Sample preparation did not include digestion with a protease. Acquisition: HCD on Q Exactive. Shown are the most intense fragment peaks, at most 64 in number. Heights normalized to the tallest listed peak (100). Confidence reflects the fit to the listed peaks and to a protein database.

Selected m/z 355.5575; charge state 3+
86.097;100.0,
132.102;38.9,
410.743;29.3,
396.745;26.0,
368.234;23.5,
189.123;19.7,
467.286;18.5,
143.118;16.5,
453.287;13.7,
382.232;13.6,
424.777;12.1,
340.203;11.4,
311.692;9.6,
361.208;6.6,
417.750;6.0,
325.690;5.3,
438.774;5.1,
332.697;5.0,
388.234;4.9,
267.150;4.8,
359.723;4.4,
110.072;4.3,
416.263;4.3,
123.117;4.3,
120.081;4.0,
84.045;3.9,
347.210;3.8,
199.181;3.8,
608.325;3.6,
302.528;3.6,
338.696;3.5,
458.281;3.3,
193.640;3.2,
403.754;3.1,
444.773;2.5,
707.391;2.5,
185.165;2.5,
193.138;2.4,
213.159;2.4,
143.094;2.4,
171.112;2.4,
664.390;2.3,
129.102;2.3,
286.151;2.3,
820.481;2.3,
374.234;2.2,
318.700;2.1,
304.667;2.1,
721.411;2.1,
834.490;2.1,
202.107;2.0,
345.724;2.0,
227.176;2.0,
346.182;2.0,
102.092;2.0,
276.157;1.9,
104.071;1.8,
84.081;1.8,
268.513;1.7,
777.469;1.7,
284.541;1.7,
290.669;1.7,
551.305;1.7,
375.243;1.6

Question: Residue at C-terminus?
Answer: That is leucine or isoleucine (L/I).

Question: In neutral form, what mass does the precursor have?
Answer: It is 1063.651 Da, since (m/z − 1.00728) × 3 gives that value.

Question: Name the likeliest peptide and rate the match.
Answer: REKHVLLGL
Conf.: near certain, 99%
Close rivals: none found

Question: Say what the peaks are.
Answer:
* 84.045 = Imm-E-H2O
* 84.081 = Imm-K-NH3
* 86.097 = Imm-L/I
* 110.072 = Imm-H
* 132.102 = y1
* 171.112 = y2-H2O
* 185.165 = int VL-CO
* 189.123 = y2
* 199.181 = int LL-CO
* 213.159 = int VL
* 227.176 = int LL
* 267.150 = b4-H2O 2+
* 276.157 = b4 2+
* 286.151 = b2
* 325.690 = b5 2+
* 382.232 = b6 2+
* 438.774 = b7 2+
* 458.281 = b8-H2O 2+
* 467.286 = b8 2+
* 551.305 = b4

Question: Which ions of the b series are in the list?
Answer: b2, b4, b5, b6, b7 and b8.

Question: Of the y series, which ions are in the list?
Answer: y1 and y2.

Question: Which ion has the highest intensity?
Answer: Ion: Imm-L/I. m/z: 86.097. Corresponds to the immonium ion of leucine or isoleucine.